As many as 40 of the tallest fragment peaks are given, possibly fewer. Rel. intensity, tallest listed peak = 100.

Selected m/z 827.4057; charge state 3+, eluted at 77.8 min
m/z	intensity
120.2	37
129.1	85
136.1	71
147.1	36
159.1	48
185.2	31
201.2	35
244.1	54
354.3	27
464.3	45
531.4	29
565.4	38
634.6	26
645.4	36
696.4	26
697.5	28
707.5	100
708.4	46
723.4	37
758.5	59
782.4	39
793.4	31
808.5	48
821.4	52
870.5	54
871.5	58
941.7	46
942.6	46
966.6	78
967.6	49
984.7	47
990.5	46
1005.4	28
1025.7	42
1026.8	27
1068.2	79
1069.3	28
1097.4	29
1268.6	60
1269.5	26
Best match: DDKAQEASMYEFVSATPPVAVPK
Confidence: 0.99
PTMs: none
Monoisotopic mass: 2479.1941 Da
Share of listed intensity explained: 44%
Source protein: BRCA1-associated RING domain protein 1 (Bard1, O70445)
Position in protein: 164-186
Protein's organism: Mus musculus
Measured neutral mass: 2479.195 Da
Order not fixed by the main ion series: D1-E11, F12-V13, S14-A15, V19-V21
Ions assigned:
120.2,imm(F)
129.1,y1-H2O
136.1,imm(Y)
147.1,y1
244.1,y2
354.3,y7^2
634.6,b11^2
707.5,y7
808.5,y8
821.4,precursor-H2O^3
966.6,y10
967.6,y10 isotope
984.7,b18^2
1268.6,b11
1269.5,b11 isotope

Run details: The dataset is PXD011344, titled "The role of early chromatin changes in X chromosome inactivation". Sample: Mus musculus. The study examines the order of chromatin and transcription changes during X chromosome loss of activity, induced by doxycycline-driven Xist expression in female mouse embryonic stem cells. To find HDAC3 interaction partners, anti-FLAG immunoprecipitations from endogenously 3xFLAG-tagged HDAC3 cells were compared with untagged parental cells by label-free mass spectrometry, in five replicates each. Recorded for this sample: strain: TX1072 female embryonic stem cell line or derived clone; material: embryonic stem cell nuclear extract; extract: anti-FLAG immunoprecipitation, on-bead digest. Peptides were produced with trypsin as the protease. Acquisition: HCD on Orbitrap Fusion. Fragment masses are of low resolution, good to about 0.5 m/z.